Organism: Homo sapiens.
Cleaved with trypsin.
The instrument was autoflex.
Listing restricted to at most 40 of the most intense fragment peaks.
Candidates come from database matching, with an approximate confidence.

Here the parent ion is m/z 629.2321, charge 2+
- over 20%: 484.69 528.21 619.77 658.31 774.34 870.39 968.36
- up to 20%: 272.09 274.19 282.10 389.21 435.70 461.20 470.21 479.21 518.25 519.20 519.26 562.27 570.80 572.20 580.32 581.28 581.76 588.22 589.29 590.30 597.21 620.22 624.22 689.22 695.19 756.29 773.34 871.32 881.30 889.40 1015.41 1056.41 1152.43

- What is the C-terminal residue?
  R, arginine.

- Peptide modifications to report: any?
  Yes (phosphorylation on S6).

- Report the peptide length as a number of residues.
  11 residues in total.

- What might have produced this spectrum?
  DSSPDS[Phospho]AEDVR 0.99

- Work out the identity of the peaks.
  272.09 b3-H2O; 274.19 y2; 389.21 y3; 435.70 y8-H3PO4++; 479.21 y9-H3PO4++; 484.69 y8++; 518.25 y4; 519.20 y9-H2O++; 528.21 y9++; 589.29 y5; 620.22 precursor-H2O++; 658.31 y6-H3PO4; 695.19 PDS[Phospho]AED internal; 756.29 y6; 773.34 y7-H3PO4; 870.39 y8-H3PO4; 871.32 y7; 968.36 y8

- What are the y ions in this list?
  y2, y3, y4, y5, y6, y7, y8 and y9.

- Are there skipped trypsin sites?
  None were missed.